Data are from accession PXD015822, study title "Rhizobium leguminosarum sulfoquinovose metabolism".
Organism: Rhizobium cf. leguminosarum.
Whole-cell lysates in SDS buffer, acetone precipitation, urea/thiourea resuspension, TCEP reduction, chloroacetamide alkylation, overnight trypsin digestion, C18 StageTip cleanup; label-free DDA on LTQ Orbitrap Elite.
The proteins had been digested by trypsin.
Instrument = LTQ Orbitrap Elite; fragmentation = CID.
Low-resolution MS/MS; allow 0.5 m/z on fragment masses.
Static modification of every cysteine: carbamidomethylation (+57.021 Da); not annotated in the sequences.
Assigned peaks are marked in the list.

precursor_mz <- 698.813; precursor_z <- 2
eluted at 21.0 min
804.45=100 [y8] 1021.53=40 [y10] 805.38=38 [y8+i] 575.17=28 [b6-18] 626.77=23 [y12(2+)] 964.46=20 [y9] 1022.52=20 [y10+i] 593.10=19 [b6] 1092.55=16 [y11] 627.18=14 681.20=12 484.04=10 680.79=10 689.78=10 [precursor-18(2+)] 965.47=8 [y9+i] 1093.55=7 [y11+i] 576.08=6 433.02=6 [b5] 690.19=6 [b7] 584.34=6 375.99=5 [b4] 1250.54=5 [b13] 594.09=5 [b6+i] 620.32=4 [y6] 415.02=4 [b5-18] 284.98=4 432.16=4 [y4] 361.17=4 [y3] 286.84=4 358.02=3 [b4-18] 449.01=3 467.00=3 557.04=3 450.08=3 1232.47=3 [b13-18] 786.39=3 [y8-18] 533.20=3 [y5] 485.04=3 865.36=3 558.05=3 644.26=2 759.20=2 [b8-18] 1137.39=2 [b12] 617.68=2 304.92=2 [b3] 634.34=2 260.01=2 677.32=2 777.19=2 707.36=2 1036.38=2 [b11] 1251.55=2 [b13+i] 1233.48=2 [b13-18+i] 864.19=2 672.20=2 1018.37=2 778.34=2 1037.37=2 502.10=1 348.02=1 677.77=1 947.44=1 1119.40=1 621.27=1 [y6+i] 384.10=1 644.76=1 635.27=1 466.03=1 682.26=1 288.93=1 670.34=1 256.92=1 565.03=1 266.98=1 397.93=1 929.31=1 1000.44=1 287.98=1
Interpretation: GSCAGCPSSTATLK (prob. 99%)
Chemical formula: C54H93N17O22S2; Monoisotopic mass: 1395.6123 Da; Stretches of unproven order: G1-S2